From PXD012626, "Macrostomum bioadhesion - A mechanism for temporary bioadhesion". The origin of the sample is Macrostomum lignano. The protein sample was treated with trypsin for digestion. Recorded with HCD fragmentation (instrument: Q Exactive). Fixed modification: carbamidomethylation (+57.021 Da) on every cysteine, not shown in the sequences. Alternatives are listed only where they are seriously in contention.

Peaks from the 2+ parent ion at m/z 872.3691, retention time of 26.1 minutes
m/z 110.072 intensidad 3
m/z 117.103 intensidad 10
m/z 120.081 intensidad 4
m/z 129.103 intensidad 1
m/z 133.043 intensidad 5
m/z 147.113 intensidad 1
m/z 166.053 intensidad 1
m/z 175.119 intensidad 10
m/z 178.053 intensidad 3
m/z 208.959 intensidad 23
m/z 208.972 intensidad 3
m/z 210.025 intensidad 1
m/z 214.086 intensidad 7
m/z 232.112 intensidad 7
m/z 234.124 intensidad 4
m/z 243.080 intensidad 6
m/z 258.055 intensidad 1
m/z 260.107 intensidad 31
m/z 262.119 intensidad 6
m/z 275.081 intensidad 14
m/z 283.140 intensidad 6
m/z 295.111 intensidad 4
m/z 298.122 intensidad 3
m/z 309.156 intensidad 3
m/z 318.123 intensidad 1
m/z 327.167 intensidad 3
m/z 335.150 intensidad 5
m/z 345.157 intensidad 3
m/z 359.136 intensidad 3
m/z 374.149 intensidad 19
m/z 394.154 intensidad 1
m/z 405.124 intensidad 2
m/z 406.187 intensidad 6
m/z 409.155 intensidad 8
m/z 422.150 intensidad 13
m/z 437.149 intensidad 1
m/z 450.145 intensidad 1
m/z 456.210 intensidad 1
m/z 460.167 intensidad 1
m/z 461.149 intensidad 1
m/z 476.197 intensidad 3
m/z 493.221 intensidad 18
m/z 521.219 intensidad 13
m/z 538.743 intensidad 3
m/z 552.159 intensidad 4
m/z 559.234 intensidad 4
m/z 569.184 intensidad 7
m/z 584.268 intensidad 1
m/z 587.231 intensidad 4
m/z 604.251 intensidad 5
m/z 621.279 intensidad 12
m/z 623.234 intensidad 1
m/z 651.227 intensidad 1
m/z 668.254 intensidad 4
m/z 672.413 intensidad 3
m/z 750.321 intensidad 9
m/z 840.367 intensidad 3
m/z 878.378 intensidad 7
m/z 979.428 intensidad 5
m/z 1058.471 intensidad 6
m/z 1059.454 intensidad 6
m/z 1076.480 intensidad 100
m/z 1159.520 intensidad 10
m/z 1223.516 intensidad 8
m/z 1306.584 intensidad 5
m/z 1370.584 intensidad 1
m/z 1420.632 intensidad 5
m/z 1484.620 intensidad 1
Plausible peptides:
  VCNFM[Oxidation]PTQEQSACR (near certain, 99%)
Calculated mass: 1742.7175 Da; Explained intensity: 79%; Backbone bonds with an ion: 12 of 13; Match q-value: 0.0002; Order not fixed by the main ion series: V1-C2
Fragment assignments: Imm-F (120.081), Imm-C(cam) (133.043), y(1) (175.119), a(2) (232.112), int NF-CO (234.124), b(2) (260.107), int NF (262.119), int CN (275.081), int FM[Oxidation] (295.111), int PTQ-H2O (309.156), y(2)-NH3 (318.123), int PTQ (327.167), y(2) (335.150), b(3) (374.149), y(3) (406.187), int NFM[Oxidation] (409.155), int CNF (422.150), int PTQE (456.210), y(4)-NH3 (476.197), y(4) (493.221), b(4) (521.219), y(9)(2+) (538.743), int CNFM[Oxidation] (569.184), int PTQEQ (584.268), y(5)-NH3 (604.251), y(5) (621.279), b(5)-NH3 (651.227), b(5) (668.254), y(6) (750.321), precursor-CH4SO(2+) (840.367), y(7) (878.378), y(8) (979.428), y(9)-H2O (1058.471), y(9)-NH3 (1059.454), y(9) (1076.480), y(10)-CH4SO (1159.520), y(10) (1223.516), y(11)-CH4SO (1306.584), y(11) (1370.584), y(12)-CH4SO (1420.632), y(12) (1484.620)